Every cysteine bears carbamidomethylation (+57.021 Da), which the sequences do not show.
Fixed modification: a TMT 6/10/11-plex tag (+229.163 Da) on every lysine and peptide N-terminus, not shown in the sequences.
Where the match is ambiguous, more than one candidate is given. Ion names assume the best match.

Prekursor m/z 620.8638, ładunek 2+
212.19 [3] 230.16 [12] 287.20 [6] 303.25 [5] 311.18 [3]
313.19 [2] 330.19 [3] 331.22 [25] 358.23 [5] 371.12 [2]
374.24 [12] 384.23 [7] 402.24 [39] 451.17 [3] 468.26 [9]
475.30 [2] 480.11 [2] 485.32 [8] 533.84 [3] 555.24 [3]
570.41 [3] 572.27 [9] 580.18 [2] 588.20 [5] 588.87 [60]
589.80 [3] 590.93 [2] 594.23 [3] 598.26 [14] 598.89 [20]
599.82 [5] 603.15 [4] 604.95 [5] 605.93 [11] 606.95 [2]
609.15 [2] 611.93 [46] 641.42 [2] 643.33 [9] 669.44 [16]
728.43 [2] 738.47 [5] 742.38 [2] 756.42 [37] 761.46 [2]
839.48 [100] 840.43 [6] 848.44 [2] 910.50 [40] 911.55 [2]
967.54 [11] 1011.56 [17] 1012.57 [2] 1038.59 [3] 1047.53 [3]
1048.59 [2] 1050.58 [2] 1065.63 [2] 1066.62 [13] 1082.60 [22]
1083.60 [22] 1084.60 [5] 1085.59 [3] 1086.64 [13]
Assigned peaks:
y4: 485.32
y5 +S: 572.27
y6 +A: 643.33
y7 +V: 742.38
y8 +P: 839.48
y9 +A: 910.50
b1 +T: 331.22
b2 +A: 402.24
b4 +PV: 598.26
b5 +A: 669.44
b6 +S: 756.42
b8 +PN: 967.54
b9 +V: 1066.62
y4-17: 468.26
y5-17: 555.24
b2-18: 384.23
b6-18: 738.47
a1: 303.25
a2: 374.24
a4: 570.41
a6: 728.43
a9: 1038.59
parent-18^2+: 611.93
y8 isotope: 840.43
y9 isotope: 911.55
Assignment: TAPVASPNVR (0.99)
Chemical formula: C51[13C]4H94N15[15N]O16
Intensity explained: 61%
Bond coverage: 8 of 9
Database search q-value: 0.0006
From protein: Pyruvate carboxylase, mitochondrial (Pc, P52873)
Position in protein: 21-30
Taxon: Rattus norvegicus
Neutral mass: 1239.713 Da
Termini: one end was not made by the enzyme

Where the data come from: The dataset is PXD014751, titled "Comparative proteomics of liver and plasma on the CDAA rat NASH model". The analysed material came from Rattus norvegicus. Sample details: strain: Han Wistar (RjHan:WI); time: 12 weeks on diet; diet: CDAA and CSAA animals mixed in one TMT plex. Proteolysis was carried out with trypsin. Instrument: Orbitrap Fusion Lumos; fragmentation: CID. Expect fragment mass errors of up to 0.5 m/z.